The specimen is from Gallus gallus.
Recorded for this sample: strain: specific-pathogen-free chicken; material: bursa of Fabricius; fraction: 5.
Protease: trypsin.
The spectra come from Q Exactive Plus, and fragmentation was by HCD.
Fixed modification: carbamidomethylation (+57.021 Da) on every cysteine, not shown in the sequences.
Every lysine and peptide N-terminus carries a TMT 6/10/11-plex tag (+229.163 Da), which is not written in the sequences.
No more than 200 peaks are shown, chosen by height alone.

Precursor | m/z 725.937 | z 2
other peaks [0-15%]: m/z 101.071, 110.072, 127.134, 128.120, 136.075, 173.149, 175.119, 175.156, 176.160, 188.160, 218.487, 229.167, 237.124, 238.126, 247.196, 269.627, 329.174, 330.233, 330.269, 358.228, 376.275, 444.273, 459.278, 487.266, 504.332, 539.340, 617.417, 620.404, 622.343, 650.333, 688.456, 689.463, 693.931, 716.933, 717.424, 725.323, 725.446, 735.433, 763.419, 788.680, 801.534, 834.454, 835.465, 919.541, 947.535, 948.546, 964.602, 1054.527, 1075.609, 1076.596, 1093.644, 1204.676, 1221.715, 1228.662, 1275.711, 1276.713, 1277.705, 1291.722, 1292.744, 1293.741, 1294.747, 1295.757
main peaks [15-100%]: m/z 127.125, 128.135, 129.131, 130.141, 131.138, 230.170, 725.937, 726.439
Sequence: QEYLALQK (99%)
Chemical formula: C61[13C]8H113N13[15N]2O18; Calculated mass: 1449.8597 Da; Intensity explained: 83%; Bond coverage: 7 of 7; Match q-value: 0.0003; Species: Gallus gallus; Order not shown by the fragments: none
Fragment assignments: 101.071 (Imm-Q) | 127.125 (reporter) | 127.134 (reporter) | 128.135 (reporter) | 129.131 (reporter) | 130.141 (reporter) | 131.138 (reporter) | 136.075 (Imm-Y) | 230.170 (cleaved tag) | 330.233 (a1) | 358.228 (b1) | 376.275 (y1) | 459.278 (a2) | 487.266 (b2) | 504.332 (y2) | 617.417 (y3) | 622.343 (a3) | 650.333 (b3) | 688.456 (y4) | 689.463 (y4 iso1) | 716.933 (precursor-H2O^2) | 717.424 (precursor-NH3^2) | 725.937 (precursor^2) | 726.439 (precursor^2 iso1) | 763.419 (b4) | 801.534 (y5) | 834.454 (b5) | 835.465 (b5 iso1) | 919.541 (a6) | 947.535 (b6) | 948.546 (b6 iso1) | 964.602 (y6) | 1093.644 (y7)